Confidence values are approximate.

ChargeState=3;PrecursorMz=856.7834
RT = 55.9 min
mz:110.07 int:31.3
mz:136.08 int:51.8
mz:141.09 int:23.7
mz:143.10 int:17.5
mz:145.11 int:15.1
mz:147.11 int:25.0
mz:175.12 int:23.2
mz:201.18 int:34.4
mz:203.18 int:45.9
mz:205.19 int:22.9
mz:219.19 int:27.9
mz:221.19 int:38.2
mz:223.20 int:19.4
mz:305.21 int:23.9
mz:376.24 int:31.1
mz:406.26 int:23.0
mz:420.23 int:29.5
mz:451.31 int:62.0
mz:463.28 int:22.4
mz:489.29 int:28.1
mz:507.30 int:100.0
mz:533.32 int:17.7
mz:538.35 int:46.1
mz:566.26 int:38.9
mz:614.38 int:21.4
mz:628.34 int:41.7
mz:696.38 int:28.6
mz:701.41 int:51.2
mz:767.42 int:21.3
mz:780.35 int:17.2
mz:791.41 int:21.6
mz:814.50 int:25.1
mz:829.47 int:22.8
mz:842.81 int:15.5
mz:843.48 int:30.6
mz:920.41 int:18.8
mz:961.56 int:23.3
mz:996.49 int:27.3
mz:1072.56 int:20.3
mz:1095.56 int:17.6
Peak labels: 451.31 y_1 +K(itraq8), 538.35 y_2 +S, 814.50 y_4 +LY, 961.56 y_5 +F, 406.26 b_1 +(itraq8)-T, 507.30 b_2 +T, 701.41 b_4 +PP, 829.47 b_5 +Q, 1072.56 b_7 +QD, 489.29 b_2-H2O, 566.26 PPQQD internal, 136.08 imm. Y
Interpretation: (itraq8)-TTPPQQDVDGTYFLYSK(itraq8), 99%
Mods: an iTRAQ 8-plex tag on the N-terminus and an iTRAQ 8-plex tag on K17 | Precursor mass error: -3.3 ppm | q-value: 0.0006 | Observed mass: 2567.328 Da

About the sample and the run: Sample species: Sus scrofa domesticus. Experimental condition: run type: fraction series; strain: Duroc x Landrace x Large White crossbred; material: longissimus dorsi skeletal muscle; multiplexed diets: control (1.31% lysine), lysine deficiency (0.83% lysine), lysine rescue, pooled reference; fraction: 14. Proteins were subjected to digestion with trypsin. Spectra were recorded on Orbitrap Fusion using HCD fragmentation.